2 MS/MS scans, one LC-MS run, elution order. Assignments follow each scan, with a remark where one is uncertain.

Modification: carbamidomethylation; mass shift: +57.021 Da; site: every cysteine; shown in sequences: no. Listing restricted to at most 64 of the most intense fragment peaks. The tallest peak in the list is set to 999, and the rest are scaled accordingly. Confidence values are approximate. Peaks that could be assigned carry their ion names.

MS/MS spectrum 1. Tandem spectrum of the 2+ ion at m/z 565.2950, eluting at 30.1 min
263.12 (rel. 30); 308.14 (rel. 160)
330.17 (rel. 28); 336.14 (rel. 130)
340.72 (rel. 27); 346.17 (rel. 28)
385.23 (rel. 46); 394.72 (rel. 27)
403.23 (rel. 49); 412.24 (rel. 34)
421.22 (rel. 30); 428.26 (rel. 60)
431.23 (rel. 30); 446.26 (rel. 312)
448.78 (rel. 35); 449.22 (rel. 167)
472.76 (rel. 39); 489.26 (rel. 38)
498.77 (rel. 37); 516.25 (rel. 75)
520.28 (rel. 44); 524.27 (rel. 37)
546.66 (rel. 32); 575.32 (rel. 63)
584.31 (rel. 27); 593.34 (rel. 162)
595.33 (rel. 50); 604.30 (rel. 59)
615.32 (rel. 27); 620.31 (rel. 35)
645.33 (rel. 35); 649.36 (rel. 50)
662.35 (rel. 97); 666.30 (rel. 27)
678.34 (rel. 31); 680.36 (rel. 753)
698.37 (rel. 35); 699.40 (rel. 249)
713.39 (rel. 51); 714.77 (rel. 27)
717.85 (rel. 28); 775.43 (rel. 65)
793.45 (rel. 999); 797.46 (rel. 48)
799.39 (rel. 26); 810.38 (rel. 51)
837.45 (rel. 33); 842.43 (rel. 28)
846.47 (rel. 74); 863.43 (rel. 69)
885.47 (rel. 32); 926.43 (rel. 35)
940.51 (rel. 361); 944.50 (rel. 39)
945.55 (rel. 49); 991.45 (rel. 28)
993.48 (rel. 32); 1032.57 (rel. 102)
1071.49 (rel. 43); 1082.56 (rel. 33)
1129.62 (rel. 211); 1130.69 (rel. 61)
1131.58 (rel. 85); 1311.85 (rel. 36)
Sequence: none found

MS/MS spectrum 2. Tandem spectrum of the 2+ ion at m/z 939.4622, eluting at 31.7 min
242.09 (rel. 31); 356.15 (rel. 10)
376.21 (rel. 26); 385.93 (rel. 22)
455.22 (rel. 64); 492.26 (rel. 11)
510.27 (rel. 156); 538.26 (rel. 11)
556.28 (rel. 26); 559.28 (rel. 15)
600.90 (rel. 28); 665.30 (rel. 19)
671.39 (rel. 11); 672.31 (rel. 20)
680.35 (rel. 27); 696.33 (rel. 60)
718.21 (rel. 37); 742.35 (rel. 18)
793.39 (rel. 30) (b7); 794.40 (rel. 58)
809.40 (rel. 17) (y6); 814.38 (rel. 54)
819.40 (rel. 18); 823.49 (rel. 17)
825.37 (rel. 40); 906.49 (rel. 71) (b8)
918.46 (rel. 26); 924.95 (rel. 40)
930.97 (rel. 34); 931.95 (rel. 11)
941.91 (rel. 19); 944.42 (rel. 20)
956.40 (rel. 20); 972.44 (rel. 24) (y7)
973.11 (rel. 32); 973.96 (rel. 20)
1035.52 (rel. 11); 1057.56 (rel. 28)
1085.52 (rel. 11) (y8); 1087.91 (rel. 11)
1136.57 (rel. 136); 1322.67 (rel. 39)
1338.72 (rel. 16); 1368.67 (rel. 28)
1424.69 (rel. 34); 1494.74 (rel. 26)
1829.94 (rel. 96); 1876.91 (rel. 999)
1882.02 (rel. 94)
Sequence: NAYIM(ox)IAIYGRNFCR (0.40)

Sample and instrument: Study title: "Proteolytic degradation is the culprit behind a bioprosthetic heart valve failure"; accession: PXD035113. Biological source: Homo sapiens. Protease: trypsin. The experiment used maXis as its mass spectrometer.